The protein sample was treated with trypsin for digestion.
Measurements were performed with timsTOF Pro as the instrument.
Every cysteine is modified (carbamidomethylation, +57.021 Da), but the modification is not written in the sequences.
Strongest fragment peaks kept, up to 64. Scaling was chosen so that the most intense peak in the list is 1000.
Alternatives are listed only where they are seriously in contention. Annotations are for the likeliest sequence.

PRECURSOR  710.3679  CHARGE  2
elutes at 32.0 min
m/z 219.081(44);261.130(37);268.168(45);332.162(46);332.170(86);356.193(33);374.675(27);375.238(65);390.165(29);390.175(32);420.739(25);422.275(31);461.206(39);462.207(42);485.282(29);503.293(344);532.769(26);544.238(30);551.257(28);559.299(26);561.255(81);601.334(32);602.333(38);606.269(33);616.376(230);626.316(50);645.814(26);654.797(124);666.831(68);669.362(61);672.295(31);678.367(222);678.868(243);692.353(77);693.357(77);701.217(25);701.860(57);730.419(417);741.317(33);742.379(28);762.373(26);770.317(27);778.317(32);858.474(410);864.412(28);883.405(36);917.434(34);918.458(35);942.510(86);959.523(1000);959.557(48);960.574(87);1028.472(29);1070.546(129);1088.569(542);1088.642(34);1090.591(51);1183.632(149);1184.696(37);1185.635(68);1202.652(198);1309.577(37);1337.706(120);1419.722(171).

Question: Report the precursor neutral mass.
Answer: Neutral mass = 2 × (m/z − 1.00728) = 1418.721 Da.

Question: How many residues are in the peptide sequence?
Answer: Residues: 12.

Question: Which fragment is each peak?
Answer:
- y3, 375.24
- y4, 503.29
- y5, 616.38
- y6, 730.42
- y7, 858.47
- y8, 959.52
- y9, 1088.57
- y10++, 601.33
- b2, 219.08
- b3, 332.16
- b4, 461.21
- b8, 917.43
- y4-H2O, 485.28
- y7-H2O++, 420.74
- y8-NH3, 942.51
- y9-H2O, 1070.55
- y10-H2O, 1183.63
- b3-CH4SO, 268.17
- b5-H2O, 544.24
- b6-CH4SO, 626.32
- b6-H2O, 672.30
- b9-NH3, 1028.47
- parent-CH4SO++, 678.37
- parent-NH3++, 701.86
- parent, 1419.72
- int QNI, 356.19
- int M[Oxidation]LE, 390.17
- parent-CH4SO++ M+1, 678.87

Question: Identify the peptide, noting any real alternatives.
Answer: AM[Oxidation]LETQNIQTVR
Match probability: 99%

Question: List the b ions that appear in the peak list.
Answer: b2, b3, b4 and b8.

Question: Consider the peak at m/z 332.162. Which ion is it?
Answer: Ion b3 is the peak at m/z 332.162: the first 3 residues (AML), charge 1+.

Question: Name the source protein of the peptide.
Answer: Secreted protein (LOC123726114, A0ABM3CPU3, Salmo salar), residues 61 to 72.